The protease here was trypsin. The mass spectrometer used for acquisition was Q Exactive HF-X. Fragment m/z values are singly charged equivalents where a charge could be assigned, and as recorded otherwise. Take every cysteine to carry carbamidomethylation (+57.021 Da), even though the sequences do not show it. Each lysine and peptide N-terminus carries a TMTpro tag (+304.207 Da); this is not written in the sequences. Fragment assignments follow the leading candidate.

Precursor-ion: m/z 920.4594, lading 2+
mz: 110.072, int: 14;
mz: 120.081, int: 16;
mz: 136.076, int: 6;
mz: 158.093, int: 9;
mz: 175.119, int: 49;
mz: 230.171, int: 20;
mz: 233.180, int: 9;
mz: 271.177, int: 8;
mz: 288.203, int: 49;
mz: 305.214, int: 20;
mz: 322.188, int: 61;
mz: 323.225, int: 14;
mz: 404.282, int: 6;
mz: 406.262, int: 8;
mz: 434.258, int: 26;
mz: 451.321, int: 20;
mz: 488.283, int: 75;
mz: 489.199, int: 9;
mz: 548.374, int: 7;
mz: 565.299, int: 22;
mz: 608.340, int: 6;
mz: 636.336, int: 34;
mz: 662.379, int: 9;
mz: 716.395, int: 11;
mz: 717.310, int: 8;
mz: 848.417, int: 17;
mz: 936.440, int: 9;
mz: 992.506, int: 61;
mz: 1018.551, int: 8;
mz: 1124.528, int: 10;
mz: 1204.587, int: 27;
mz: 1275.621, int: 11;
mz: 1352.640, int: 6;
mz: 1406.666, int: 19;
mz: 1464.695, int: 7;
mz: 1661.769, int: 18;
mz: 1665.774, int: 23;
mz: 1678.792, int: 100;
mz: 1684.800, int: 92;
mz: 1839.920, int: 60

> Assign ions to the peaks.
175.119 [y1+ +R]; 288.203 [y2+ +L]; 488.283 [y4+ +AE]; 716.395 [y6+ +LD]; 992.506 [y8+ +FE]; 1204.587 [y10+ +PD]; 1275.621 [y11+ +A]; 1406.666 [y12+ +M]; 434.258 [b1+ +E]; 565.299 [b2+ +M]; 636.336 [b3+ +A]; 848.417 [b5+ +PD]; 1124.528 [b7+ +FE]; 1352.640 [b9+ +LD]; 158.093 [y1-NH3+]; 271.177 [y2-NH3+]; 406.262 [a1+]; 608.340 [a3+]; 1839.920 [prec+]; 489.199 [int(PDFE)]; 717.310 [int(PDFELD)]; 120.081 [imm F]; 305.214 [cleaved tag]

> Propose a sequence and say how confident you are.
EMAPDFELDAELR, near certain

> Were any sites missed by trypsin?
None present.